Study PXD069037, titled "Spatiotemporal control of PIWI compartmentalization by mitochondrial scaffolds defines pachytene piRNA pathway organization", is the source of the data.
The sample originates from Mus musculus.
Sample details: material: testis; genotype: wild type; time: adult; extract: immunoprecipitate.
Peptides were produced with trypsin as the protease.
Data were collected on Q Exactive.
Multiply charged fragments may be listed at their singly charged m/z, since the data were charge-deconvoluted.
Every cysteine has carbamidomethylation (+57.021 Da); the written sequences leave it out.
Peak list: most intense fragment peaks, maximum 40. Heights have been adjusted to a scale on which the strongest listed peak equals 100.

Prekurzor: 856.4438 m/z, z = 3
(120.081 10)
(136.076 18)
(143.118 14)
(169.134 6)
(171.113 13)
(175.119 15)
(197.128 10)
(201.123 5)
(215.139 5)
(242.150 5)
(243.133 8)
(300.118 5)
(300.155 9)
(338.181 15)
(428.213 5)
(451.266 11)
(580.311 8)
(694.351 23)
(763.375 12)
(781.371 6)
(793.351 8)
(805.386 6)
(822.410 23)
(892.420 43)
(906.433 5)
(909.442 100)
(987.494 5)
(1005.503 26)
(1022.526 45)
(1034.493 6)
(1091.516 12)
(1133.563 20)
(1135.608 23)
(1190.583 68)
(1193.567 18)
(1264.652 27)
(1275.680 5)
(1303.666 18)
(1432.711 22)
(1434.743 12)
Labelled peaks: {"y1 +R": 175.12, "y2 +Y": 338.18, "y3 +L": 451.27, "y4 +E": 580.31, "y5 +N": 694.35, "y6 +Q": 822.41, "y7 +S": 909.44, "y8 +L": 1022.53, "y9 +L": 1135.61, "y10 +E": 1264.65, "b2 +VP": 197.13, "b7": 763.38, "b8 +E": 892.42, "b9 +L": 1005.50, "b10 +Q": 1133.56, "b11 +G": 1190.58, "b12 +I": 1303.67, "b13 +E": 1432.71, "y6-NH3": 805.39, "b9-H2O": 987.49, "a2": 169.13, "a12": 1275.68, "internal GI-CO": 143.12, "internal GI": 171.11, "internal LS": 201.12, "internal EL-CO": 215.14, "internal LQ": 242.15, "internal EL": 243.13, "internal GIE": 300.16, "internal ELQG": 428.21, "Imm-Y": 136.08}
Rank 1: VPPEGPWELQGIELLSQNELYR - 0.98
PTMs: none
Formula: C117H179N29O36
Theoretical neutral mass: 2566.3068 Da
Explained intensity: 88%
Protein match: Glycerol-3-phosphate acyltransferase 2, mitochondrial (Gpat2, Q14DK4)
Organism: Mus musculus
Stretches of unproven order: V1-P2, P3-W7